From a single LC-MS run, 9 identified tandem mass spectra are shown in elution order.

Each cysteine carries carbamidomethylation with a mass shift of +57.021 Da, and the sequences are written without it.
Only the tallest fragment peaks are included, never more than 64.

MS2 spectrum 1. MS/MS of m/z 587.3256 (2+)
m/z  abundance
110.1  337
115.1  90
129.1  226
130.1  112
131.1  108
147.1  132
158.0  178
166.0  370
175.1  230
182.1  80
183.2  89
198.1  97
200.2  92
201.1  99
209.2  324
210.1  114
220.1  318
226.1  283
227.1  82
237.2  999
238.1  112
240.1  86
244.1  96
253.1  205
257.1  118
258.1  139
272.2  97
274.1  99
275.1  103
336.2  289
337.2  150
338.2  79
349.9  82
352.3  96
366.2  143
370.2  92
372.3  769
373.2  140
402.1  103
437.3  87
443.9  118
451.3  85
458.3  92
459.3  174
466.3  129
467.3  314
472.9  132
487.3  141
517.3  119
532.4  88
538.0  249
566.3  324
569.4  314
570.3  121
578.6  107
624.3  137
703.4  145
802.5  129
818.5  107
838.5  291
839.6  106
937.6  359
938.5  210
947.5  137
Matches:
  VHVTLHDPQK (prob. 99%)
Mods: none
Share of listed intensity explained: 47%
Observed mass: 1172.637 Da
Stretches of unproven order: none
Assigned peaks:
y1: 147.1
y2: 275.1
y3: 372.3
y4: 487.3
y5: 624.3
y7: 838.5
y8: 937.6
y9(2+): 538.0
b2: 237.2
b3: 336.2
b4: 437.3
b7: 802.5
y1-18: 129.1
y2-18: 257.1
y2-17: 258.1
b5-18: 532.4
a2: 209.2
p-18(2+): 578.6
imm(H): 110.1
y3 isotope: 373.2
y7 isotope: 839.6
y8 isotope: 938.5

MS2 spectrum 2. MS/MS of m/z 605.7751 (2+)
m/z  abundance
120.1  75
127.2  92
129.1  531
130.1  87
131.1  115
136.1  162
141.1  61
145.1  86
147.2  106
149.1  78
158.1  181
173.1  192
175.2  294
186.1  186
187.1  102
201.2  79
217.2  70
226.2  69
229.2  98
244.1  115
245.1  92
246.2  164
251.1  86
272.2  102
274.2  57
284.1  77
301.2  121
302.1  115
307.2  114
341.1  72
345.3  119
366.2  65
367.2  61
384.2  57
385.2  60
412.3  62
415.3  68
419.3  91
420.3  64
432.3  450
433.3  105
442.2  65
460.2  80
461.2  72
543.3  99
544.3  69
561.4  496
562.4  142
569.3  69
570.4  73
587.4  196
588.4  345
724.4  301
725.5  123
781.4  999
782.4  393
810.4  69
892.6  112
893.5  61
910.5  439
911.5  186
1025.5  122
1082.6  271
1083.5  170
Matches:
  GAGDEGYESVAR (prob. 99%)
Mods: none
Share of listed intensity explained: 65%
Observed mass: 1209.536 Da
Stretches of unproven order: G1-A2
Assigned peaks:
y1: 175.2
y2: 246.2
y3: 345.3
y4: 432.3
y5: 561.4
y6: 724.4
y7: 781.4
y8: 910.5
y9: 1025.5
y10: 1082.6
b2: 129.1
b3: 186.1
b4: 301.2
y2-17: 229.2
y4-17: 415.3
y5-18: 543.3
y8-18: 892.6
b4-17: 284.1
b5-18: 412.3
a3 or y1-17: 158.1
imm(Y): 136.1
y4 isotope: 433.3
y5 isotope: 562.4
y6 isotope: 725.5
y7 isotope: 782.4
y8 isotope: 911.5
y10 isotope: 1083.5

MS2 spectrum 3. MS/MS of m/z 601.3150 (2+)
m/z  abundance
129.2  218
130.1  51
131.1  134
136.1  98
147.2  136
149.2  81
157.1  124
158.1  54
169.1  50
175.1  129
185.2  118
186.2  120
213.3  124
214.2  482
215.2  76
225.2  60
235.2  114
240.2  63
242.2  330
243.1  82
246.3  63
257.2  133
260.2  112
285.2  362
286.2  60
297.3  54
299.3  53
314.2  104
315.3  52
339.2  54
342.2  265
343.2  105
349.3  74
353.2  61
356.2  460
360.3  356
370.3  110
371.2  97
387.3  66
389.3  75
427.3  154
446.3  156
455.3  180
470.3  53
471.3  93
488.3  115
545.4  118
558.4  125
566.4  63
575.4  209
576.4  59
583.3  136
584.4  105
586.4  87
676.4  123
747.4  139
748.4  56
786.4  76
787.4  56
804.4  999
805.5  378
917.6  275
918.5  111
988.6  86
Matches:
  GGVAIGATPESSR (prob. 99%)
Mods: none
Share of listed intensity explained: 48%
Observed mass: 1200.615 Da
Stretches of unproven order: G1-V3, P9-E10
Assigned peaks:
y1: 175.1
y3: 349.3
y5: 575.4
y6: 676.4
y7: 747.4
y8: 804.4
y9: 917.6
y10: 988.6
b3: 214.2
b4: 285.2
b6: 455.3
y1-18: 157.1
y5-17: 558.4
y8-18: 786.4
a3: 186.2
a4: 257.2
a5: 370.3
a6: 427.3
y5 isotope: 576.4
y7 isotope: 748.4
y8 isotope: 805.5
y9 isotope: 918.5

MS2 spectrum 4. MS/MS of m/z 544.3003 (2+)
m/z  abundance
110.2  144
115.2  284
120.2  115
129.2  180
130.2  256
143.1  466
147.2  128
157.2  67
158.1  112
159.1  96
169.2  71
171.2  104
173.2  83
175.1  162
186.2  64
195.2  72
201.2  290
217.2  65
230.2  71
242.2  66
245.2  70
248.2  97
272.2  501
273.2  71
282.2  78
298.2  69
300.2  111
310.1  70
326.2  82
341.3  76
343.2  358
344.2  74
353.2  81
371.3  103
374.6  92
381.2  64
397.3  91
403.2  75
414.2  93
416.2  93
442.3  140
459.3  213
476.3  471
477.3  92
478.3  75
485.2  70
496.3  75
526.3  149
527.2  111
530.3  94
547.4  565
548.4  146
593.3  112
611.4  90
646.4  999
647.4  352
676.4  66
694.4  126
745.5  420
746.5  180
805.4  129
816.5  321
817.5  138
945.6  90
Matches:
  AAEAVVAPFGR (prob. 99%)
Mods: none
Share of listed intensity explained: 60%
Observed mass: 1086.586 Da
Stretches of unproven order: P8-G10
Assigned peaks:
y1: 175.1
y4: 476.3
y5: 547.4
y6: 646.4
y7: 745.5
y8: 816.5
y9: 945.6
b2: 143.1
b3: 272.2
b4: 343.2
b5: 442.3
y1-18: 157.2
y1-17: 158.1
y4-17: 459.3
y5-17: 530.3
a2: 115.2
imm(F): 120.2
y4 isotope: 477.3
y5 isotope: 548.4
y6 isotope: 647.4
y7 isotope: 746.5
y8 isotope: 817.5

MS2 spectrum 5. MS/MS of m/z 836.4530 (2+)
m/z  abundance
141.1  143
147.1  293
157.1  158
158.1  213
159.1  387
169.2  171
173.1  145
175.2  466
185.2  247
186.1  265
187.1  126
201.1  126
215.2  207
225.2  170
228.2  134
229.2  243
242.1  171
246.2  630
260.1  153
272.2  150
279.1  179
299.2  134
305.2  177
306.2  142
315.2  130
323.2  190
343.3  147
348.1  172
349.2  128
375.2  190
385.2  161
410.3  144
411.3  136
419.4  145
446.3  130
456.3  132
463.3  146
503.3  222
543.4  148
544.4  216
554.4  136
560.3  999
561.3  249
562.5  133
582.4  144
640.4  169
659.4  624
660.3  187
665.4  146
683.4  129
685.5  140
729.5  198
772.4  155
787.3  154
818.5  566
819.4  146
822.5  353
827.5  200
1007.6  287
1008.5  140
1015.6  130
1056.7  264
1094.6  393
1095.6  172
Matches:
  VDSEGKGVDQIANIVK (prob. 99%)
Mods: none
Share of listed intensity explained: 21%
Observed mass: 1670.891 Da
Stretches of unproven order: V1-D2, S3-K6, G7-V8, D9-Q10, A12-I14
Assigned peaks:
y1: 147.1
y2: 246.2
y5: 544.4
y10: 1056.7
y14(2+): 729.5
b2: 215.2
b8: 772.4
b10: 1015.6
y2-18: 228.2
y2-17: 229.2
y4-17: 456.3
y6-17: 640.4
p-18(2+): 827.5

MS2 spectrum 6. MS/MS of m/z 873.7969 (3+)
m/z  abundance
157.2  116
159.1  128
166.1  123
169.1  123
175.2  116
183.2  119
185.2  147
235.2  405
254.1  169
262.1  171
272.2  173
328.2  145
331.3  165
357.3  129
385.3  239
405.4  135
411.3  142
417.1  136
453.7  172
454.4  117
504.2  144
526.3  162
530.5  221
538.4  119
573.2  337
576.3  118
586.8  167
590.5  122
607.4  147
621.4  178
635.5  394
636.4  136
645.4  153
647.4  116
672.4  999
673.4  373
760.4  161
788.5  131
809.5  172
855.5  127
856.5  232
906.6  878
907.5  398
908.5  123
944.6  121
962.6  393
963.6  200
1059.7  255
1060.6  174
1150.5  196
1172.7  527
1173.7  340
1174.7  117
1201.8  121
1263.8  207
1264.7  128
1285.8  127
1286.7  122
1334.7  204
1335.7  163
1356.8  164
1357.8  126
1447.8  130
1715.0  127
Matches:
  LSALLHPDDPILALEDPHPALEDK (prob. 99%)
Mods: none
Share of listed intensity explained: 65%
Observed mass: 2618.369 Da
Stretches of unproven order: L1-A3, L5-H6, P7-D9, E15-D16, P19-A20, L21-E22, D23-K24
Assigned peaks:
y2: 262.1
y4: 504.2
y6: 672.4
y7: 809.5
y7(2+): 405.4
y8: 906.6
y10: 1150.5
y11: 1263.8
y12: 1334.7
y13: 1447.8
b3: 272.2
b4: 385.3
b6: 635.5
b9: 962.6
b10: 1059.7
b10(2+): 530.5
b11: 1172.7
b11(2+): 586.8
b12: 1285.8
b13: 1356.8
b2-18: 183.2
b3-18: 254.1
a4: 357.3
y17(2+) or b9-18: 944.6
b6 isotope: 636.4
y6 isotope: 673.4
y8 isotope: 907.5
b9 isotope: 963.6
b10 isotope: 1060.6
b11 isotope: 1173.7
y11 isotope: 1264.7
b12 isotope: 1286.7
y12 isotope: 1335.7
b13 isotope: 1357.8

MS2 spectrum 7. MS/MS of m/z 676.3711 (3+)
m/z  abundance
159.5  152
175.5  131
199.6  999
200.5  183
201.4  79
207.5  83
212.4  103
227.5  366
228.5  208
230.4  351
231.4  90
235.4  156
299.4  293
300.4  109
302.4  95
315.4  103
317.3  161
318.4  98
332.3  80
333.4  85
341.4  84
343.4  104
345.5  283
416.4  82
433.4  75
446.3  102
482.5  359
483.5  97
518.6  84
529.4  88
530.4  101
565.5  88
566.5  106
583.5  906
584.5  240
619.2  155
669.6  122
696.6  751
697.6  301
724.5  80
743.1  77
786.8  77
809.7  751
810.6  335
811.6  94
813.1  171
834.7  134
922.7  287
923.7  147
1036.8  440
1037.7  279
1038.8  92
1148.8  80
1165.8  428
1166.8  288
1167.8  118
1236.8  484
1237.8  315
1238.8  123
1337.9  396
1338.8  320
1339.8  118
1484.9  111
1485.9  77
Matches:
  ILNDSFTAENLLITHGLR (prob. 99%)
Mods: none
Share of listed intensity explained: 61%
Observed mass: 2026.091 Da
Stretches of unproven order: I13-T14, G16-R18
Assigned peaks:
y3: 345.5
y4: 482.5
y6: 696.6
y7: 809.7
y8: 922.7
y9: 1036.8
y10: 1165.8
y11: 1236.8
y11(2+): 619.2
y12: 1337.9
y12(2+): 669.6
y13: 1484.9
y13(2+): 743.1
y14(2+): 786.8
b2: 227.5
b3: 341.4
y5-18: 565.5
y5-17: 566.5
y10-17: 1148.8
y5 or y10(2+): 583.5
y4 isotope: 483.5
y6 isotope: 697.6
y7 isotope: 810.6
y8 isotope: 923.7
y9 isotope: 1037.7
y10 isotope: 1166.8
y11 isotope: 1237.8
y12 isotope: 1338.8
y13 isotope: 1485.9

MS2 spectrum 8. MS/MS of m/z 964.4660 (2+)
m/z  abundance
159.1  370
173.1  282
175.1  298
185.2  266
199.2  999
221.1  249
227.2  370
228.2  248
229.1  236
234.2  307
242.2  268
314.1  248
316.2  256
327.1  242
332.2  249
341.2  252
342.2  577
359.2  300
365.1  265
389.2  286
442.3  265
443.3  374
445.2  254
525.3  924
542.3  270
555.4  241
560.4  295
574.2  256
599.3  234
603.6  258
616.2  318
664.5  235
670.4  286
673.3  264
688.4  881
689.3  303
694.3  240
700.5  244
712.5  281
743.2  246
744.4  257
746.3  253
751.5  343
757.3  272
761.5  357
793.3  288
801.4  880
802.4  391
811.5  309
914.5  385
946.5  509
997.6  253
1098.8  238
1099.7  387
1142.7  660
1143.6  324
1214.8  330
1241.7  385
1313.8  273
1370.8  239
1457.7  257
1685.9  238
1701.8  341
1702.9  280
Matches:
  IIDESEVNNILYCMSK (prob. 99%)
Mods: only the fixed ones
Share of listed intensity explained: 46%
Observed mass: 1926.917 Da
Stretches of unproven order: S15-K16
Assigned peaks:
y2: 234.2
y3: 365.1
y4: 525.3
y5: 688.4
y6: 801.4
y7: 914.5
y9: 1142.7
y10: 1241.7
y11: 1370.8
y12: 1457.7
y14: 1701.8
b2: 227.2
b3: 342.2
b9-17: 997.6
a2: 199.2
a3: 314.1
a4: 443.3
y5-18 or b6-17: 670.4
y5 isotope: 689.3
y6 isotope: 802.4
y9 isotope: 1143.6
y14 isotope: 1702.9

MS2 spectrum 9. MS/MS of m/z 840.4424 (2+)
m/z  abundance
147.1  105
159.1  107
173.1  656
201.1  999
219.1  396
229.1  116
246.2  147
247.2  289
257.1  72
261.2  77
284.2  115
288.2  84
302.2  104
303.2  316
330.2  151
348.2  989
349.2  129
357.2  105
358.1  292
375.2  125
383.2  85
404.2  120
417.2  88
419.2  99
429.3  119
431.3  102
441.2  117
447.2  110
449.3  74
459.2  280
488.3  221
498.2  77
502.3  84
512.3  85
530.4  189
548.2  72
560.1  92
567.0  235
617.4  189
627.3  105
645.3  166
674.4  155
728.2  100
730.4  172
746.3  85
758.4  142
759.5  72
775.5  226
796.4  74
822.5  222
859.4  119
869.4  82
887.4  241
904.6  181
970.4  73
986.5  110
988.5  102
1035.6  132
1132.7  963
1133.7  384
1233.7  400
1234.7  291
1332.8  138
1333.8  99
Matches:
  SLFVTPMETWLEVK (prob. 99%)
Mods: none
Share of listed intensity explained: 67%
Observed mass: 1678.870 Da
Stretches of unproven order: S1-L2
Assigned peaks:
y1: 147.1
y2: 246.2
y3: 375.2
y4: 488.3
y5: 674.4
y6: 775.5
y7: 904.6
y8: 1035.6
y9: 1132.7
y9(2+): 567.0
y10: 1233.7
y11: 1332.8
b2: 201.1
b3: 348.2
b4: 447.2
b5: 548.2
b6: 645.3
y2-17: 229.1
y3-18: 357.2
b3-18: 330.2
b4-18: 429.3
b5-18: 530.4
b6-18: 627.3
b9-18: 988.5
a2: 173.1
a4: 419.2
a6 or y10(2+): 617.4
b7-18 or y6-17: 758.4
b8-18 or y7-17: 887.4
imm(W): 159.1
y9 isotope: 1133.7
y10 isotope: 1234.7
y11 isotope: 1333.8

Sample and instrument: This one is from Trypanosoma brucei. Experimental condition: strain: procyclic form 29-13; material: mitochondrial extract; extract: streptavidin pulldown of biotinylated proteins; genotype: RESC6-TurboID, RESC14 RNAi. Digestion: trypsin. These are HCD spectra acquired on Orbitrap Fusion Lumos. Fragment m/z values are accurate only to about 0.5.